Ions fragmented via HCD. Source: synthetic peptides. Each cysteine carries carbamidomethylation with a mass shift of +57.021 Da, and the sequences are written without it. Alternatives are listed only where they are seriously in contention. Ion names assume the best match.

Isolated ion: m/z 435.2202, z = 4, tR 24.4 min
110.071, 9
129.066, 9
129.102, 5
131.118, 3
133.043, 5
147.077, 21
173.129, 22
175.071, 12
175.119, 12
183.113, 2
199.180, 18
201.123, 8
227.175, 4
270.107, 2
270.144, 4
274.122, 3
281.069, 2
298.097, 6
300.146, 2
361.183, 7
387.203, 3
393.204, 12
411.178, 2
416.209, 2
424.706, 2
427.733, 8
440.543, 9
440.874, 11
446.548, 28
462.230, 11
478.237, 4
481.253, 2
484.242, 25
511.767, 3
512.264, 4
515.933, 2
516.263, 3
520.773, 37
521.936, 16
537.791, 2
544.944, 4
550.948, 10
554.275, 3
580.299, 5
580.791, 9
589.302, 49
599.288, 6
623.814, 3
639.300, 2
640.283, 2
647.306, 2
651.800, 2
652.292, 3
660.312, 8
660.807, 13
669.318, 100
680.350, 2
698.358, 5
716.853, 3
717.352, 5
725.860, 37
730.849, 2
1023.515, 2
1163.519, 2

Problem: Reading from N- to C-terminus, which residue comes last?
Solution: Arginine, symbol R.

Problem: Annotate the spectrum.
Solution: 175.119: y1 +R | 361.183: y3 +GE | 462.230: y4 +T | 599.288: y5 +H | 300.146: y5++ | 698.358: y6 +V | 427.733: y7++ +R | 520.773: y8++ +W | 589.302: y9++ +H | 393.204: y9+++ | 669.318: y10++ +C | 446.548: y10+++ | 725.860: y11++ +I | 484.242: y11+++ | 521.936: y12+++ +L | 550.948: y13+++ +S | 175.071: b2 +SS | 680.350: y6-H2O | 1023.515: y8-NH3 | 511.767: y8-H2O++ | 512.264: y8-NH3++ | 580.299: y9-H2O++ | 580.791: y9-NH3++ | 660.312: y10-H2O++ | 660.807: y10-NH3++ | 716.853: y11-H2O++ | 717.352: y11-NH3++ | 270.144: b3-H2O | 147.077: a2 | 173.129: internal SL-CO | 183.113: internal SL-H2O | 199.180: internal LI-CO | 201.123: internal SL | 227.175: internal LI | 274.122: internal IC | 298.097: internal CH | 387.203: internal LIC | 411.178: internal ICH | 110.071: immonium H | 133.043: immonium C(cam)

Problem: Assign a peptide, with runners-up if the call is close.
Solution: SSLICHWRVHTGER
Match probability: 0.99

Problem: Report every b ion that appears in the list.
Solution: b2.

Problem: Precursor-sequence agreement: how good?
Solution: Calculated m/z: 435.2205; error: -0.7 ppm.